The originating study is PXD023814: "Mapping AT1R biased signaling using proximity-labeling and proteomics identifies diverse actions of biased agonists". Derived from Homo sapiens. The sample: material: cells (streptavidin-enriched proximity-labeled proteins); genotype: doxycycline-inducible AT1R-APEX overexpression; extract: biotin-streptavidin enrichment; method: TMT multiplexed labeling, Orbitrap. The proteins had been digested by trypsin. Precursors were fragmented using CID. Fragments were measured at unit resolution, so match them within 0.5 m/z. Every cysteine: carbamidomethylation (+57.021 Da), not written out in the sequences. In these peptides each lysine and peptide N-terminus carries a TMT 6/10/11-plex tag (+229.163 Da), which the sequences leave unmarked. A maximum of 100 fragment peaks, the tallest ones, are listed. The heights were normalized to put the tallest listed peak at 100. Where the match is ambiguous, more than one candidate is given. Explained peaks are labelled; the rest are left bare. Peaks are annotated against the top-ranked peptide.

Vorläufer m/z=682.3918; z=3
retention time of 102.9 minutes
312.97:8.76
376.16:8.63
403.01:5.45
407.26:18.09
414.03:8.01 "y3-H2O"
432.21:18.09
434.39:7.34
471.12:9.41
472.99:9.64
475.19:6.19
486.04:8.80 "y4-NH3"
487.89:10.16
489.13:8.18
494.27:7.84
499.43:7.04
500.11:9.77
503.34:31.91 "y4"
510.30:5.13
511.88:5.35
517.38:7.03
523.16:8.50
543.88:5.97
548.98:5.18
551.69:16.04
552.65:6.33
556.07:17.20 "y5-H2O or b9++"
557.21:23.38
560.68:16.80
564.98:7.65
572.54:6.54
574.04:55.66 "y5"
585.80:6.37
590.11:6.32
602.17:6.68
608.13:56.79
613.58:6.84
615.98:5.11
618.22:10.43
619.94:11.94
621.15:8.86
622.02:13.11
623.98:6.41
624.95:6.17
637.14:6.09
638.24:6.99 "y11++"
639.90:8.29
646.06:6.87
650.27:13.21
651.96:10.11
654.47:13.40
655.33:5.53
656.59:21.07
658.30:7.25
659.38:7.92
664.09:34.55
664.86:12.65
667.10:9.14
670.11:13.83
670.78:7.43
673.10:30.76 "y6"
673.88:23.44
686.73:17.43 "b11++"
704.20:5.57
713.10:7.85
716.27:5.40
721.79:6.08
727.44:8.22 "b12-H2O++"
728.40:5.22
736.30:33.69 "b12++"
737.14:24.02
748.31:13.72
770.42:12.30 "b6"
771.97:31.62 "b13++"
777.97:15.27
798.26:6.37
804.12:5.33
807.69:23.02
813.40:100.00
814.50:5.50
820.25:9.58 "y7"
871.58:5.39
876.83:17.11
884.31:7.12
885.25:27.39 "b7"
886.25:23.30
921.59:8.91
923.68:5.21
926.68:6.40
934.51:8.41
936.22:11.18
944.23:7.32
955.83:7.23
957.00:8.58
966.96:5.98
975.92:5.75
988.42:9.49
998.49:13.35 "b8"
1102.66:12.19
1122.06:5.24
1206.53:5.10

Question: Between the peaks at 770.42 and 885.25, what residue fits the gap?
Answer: A residue mass of 115.03, that of aspartate (D), matches the observed gap of 114.83.

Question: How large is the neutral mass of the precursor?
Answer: 2044.154 Da. Working: subtract the proton mass 1.00728 from the m/z, then multiply by 3.

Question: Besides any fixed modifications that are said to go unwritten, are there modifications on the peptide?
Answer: None.

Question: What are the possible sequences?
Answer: GVVTAIDLLNFVAAQER
Probability correct: 99%